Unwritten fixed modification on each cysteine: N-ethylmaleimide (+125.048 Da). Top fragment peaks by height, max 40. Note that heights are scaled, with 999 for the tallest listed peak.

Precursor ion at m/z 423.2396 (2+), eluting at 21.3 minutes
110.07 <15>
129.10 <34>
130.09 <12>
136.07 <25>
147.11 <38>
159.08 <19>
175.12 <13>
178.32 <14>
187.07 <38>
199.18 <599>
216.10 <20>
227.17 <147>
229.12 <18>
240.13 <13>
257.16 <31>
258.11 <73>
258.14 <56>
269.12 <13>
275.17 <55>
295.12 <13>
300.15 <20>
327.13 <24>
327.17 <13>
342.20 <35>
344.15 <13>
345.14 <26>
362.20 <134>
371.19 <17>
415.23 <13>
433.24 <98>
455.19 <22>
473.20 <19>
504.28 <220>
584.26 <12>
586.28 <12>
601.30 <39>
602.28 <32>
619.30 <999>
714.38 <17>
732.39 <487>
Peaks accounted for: y1 = 147.11; y2 = 275.17; y3 = 362.20; y4 = 433.24; y5 = 504.28; y6 = 619.30; y7 = 732.39; b2 = 227.17; b3 = 342.20; y1-H2O = 129.10; y1-NH3 = 130.09; y2-H2O = 257.16; y2-NH3 = 258.14; y4-H2O = 415.23; y6-H2O = 601.30; y6-NH3 = 602.28; y7-H2O = 714.38; a2 = 199.18; internal AS = 159.08; internal DA = 187.07; internal SQ = 216.10; internal LD = 229.12; internal DAA = 258.11; internal LDA = 300.15; internal DAAS = 345.14; internal LDAA = 371.19
Proposed sequence: ILDAASQK (prob. 0.99)
Chemical formula: C36H64N10O13
Theoretical neutral mass: 844.4654 Da
Matched intensity: 94%
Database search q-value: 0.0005
Precursor neutral mass: 844.465 Da

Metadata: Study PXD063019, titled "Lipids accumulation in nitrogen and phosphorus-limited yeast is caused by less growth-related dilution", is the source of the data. Organisms in this study: Yarrowia lipolytica and Rhodotorula toruloides. Sample conditions: strain: IFO0880; material: cells; method: label-free data-dependent acquisition, Orbitrap Fusion Lumos. The peptides result from digestion with trypsin. These are HCD spectra.